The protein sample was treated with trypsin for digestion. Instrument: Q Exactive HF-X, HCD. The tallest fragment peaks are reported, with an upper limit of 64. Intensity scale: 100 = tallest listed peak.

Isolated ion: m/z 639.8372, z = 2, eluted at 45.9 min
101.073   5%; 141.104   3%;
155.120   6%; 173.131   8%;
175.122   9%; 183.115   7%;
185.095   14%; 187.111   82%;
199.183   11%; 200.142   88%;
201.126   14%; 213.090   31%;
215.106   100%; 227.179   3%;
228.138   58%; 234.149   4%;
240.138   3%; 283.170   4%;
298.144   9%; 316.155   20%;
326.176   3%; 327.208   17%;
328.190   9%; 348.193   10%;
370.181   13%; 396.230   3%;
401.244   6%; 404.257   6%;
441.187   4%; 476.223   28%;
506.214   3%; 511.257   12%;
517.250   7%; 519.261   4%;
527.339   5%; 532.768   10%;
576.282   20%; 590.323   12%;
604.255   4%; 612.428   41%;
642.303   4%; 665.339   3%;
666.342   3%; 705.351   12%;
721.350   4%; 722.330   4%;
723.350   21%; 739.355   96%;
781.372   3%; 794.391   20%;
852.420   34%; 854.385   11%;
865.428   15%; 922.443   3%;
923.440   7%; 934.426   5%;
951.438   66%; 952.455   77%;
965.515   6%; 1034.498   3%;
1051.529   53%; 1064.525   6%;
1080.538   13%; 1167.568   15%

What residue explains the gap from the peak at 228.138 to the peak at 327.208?
Observed difference: 99.070. Matching residue: valine (V). Residue mass: 99.068.

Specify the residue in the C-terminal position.
That is arginine (R).

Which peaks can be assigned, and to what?
y1 175.122
y5 519.261
y6 576.282
y7 723.350
y8 794.391
y9 865.428
y10 952.455
y11 1051.529
b2 228.138
b3 327.208
y11-NH3 1034.498
b4-H2O 396.230
a2 200.142

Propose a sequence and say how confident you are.
  NIVSAAFGSAGER 0.99
Likely interfering peptide: DVLPDPMYNSK/2 at m/z 639.81, with b2 215.106, y2 234.149, b3 328.190, y3 348.193, y4 511.257, y5 642.303, y6 739.355, y7 854.385, y8 951.438, y9 1064.525